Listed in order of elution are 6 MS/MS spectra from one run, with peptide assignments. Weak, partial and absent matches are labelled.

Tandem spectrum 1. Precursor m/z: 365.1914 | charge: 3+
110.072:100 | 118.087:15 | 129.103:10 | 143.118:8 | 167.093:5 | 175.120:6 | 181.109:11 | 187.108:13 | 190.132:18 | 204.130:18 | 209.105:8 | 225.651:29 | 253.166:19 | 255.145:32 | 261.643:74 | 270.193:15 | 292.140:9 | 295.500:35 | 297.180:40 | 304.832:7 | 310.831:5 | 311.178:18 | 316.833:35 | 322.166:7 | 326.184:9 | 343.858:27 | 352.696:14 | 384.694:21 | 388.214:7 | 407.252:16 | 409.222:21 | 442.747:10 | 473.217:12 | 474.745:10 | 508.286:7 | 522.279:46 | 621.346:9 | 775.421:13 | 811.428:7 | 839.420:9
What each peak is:
| m/z | ion |
|---|---|
| 110.072 | imm. H |
| 261.643 | b4^2+ |
| 522.279 | b4 |
| 255.145 | y2 |
| 343.858 | precursor-CH4SO^3+ |
| 409.222 | y4-CH4SO |
| 384.694 | b6^2+ |
| 253.166 | b2-NH3 |
| 311.178 | b5^2+ |
| 204.130 | b3^2+ |
| 407.252 | b3 |
| 270.193 | b2 |
| 118.087 | y1 |
| 775.421 | b7-CH4SO |
| 473.217 | y4 |
| 181.109 | internal AH-CO |
| 326.184 | y3 |
| 621.346 | b5 |
| 839.420 | b7 |
| 209.105 | internal AH |
| 508.286 | y5-CH4SO |
| 811.428 | a7 |
Peptide: LRHDVM[+15.9949]AHV
Assignment confidence: 99%
Mods: oxidation on M6 | Formula: C46H76N16O13S | Bond coverage: 7 of 8 | Cleavage: one end was not made by the enzyme

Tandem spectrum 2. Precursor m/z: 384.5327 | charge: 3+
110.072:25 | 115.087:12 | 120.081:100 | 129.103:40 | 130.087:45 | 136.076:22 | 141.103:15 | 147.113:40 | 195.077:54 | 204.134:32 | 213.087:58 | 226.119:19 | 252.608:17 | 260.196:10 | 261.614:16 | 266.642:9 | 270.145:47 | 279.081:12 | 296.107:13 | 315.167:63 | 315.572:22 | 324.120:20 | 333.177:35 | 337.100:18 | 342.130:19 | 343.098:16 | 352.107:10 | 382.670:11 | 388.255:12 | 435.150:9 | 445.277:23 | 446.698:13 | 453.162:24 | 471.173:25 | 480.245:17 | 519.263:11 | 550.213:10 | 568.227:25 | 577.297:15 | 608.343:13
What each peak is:
| m/z | ion |
|---|---|
| 130.087 | y1-NH3 |
| 129.103 | y1-H2O |
| 147.113 | y1 |
| 110.072 | imm. H |
| 226.119 | b2 |
| 446.698 | b9^2+ |
| 388.255 | y4 |
| 382.670 | b7^2+ |
| 260.196 | y2 |
Peptide: PQQTGDHAGIK
Assignment confidence: 65%

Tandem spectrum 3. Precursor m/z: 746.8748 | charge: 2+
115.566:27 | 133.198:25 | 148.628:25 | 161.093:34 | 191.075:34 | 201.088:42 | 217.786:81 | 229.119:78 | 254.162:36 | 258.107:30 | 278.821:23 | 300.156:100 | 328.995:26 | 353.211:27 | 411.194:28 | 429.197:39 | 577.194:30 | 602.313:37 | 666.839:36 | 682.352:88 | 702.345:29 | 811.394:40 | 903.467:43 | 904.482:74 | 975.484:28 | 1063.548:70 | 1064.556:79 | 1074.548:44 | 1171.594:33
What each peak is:
| m/z | ion |
|---|---|
| 300.156 | b3 |
| 682.352 | b6 |
| 1064.556 | y10 |
| 229.119 | b2 |
| 1074.548 | b10 |
| 201.088 | internal AE |
| 811.394 | y8 |
| 429.197 | b4 |
| 602.313 | b11^2+ |
| 254.162 | internal PR |
| 161.093 | y2 |
| 702.345 | b13^2+ |
| 411.194 | b4-H2O |
Peptide: LDAEPRPPPTQ[+0.9840]EAA
Assignment confidence: 90%
Alternatives: LDAEPRPPPTQEAA at M+1 (confidence 5%)
Either deamidation, or the instrument picked a heavier isotope.
Mods: deamidation on Q11 | Formula: C64H101N17O24 | Bond coverage: 8 of 13

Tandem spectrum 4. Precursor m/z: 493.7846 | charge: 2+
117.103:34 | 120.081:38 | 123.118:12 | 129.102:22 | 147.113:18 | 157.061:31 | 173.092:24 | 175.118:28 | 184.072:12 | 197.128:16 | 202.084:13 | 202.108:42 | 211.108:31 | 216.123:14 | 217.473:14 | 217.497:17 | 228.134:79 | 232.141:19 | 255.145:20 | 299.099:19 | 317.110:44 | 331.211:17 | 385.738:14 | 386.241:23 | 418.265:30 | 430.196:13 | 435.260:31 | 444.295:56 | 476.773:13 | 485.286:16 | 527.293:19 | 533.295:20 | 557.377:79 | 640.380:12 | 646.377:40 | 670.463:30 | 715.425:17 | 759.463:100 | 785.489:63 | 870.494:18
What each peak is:
| m/z | ion |
|---|---|
| 557.377 | y5 |
| 785.489 | y7 |
| 444.295 | y4 |
| 317.110 | b3 |
| 670.463 | y6 |
| 175.118 | y1 |
| 299.099 | b3-H2O |
| 232.141 | y2 |
| 331.211 | y3 |
| 202.084 | b2 |
| 430.196 | b4 |
| 184.072 | b2-H2O |
Peptide: [+57.0215]-GSDIIIVGR
Assignment confidence: 70%

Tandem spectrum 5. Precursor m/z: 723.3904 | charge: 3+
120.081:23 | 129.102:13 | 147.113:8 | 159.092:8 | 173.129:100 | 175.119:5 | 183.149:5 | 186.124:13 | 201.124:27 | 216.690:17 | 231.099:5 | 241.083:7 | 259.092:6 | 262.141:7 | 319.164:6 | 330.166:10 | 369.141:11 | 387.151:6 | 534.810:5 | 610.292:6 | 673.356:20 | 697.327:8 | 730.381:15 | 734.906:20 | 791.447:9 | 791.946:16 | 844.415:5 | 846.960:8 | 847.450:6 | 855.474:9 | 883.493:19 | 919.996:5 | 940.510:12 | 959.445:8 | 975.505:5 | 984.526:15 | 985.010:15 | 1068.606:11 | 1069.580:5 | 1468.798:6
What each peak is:
| m/z | ion |
|---|---|
| 173.129 | a2 |
| 201.124 | b2 |
| 673.356 | y6 |
| 734.906 | y13^2+ |
| 883.493 | y8 |
| 791.946 | y14^2+ iso1 |
| 984.526 | y17^2+ |
| 129.102 | y1-H2O |
| 1068.606 | y9 |
| 369.141 | internal EEQ-H2O |
| 330.166 | b3 |
| 791.447 | y14^2+ |
| 855.474 | y15^2+ |
| 147.113 | y1 |
| 846.960 | y15-NH3^2+ |
| 241.083 | internal EE-H2O |
| 262.141 | y2 |
| 387.151 | internal EEQ |
| 259.092 | internal EE |
| 1468.798 | y13 |
| 919.996 | y16^2+ |
| 975.505 | y17-H2O^2+ |
| 231.099 | internal TE |
| 534.810 | y9^2+ |
Peptide: SIEEQLGTEIK[+57.0215]PIPSNIDK
Assignment confidence: 45%
Alternatives: SIEEQLGTEIKPIPSNID[+57.0215]K (confidence 20%)
Positional isomers that this scan does not fully resolve.

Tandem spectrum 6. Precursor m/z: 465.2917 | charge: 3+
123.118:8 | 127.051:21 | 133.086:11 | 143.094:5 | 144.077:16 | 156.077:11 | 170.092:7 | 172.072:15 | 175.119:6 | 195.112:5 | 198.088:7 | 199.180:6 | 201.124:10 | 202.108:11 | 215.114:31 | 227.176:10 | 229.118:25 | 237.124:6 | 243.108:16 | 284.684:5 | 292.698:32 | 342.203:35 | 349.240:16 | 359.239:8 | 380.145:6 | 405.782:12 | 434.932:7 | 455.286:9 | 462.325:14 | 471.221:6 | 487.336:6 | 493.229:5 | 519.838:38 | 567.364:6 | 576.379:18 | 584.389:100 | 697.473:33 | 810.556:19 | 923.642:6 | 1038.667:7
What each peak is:
| m/z | ion |
|---|---|
| 584.389 | y5 |
| 519.838 | y9^2+ |
| 342.203 | internal LDL |
| 697.473 | y6 |
| 292.698 | y5^2+ |
| 215.114 | a2 |
| 229.118 | internal LD |
| 810.556 | y7 |
| 576.379 | y10^2+ |
| 349.240 | y6^2+ |
| 243.108 | b2 |
| 144.077 | a1 |
| 172.072 | b1 |
| 462.325 | y8^2+ |
| 405.782 | y7^2+ |
| 201.124 | internal LD-CO |
| 227.176 | internal LL |
| 455.286 | internal LDLL |
| 359.239 | y3 |
| 1038.667 | y9 |
| 199.180 | internal LL-CO |
| 487.336 | y4 |
| 175.119 | y1 |
| 471.221 | b4 |
| 567.364 | y5-NH3 |
| 923.642 | y8 |
Peptide: [+57.0215]-NALDLLLPKLAR
Assignment confidence: 85%
Mods: carbamidomethylation on the N-terminus | Formula: C63H112N18O17 | Bond coverage: 10 of 11

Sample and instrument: Sample: Homo sapiens. Enzymatic digestion was performed using trypsin. How were the spectra acquired? On Q Exactive, using HCD.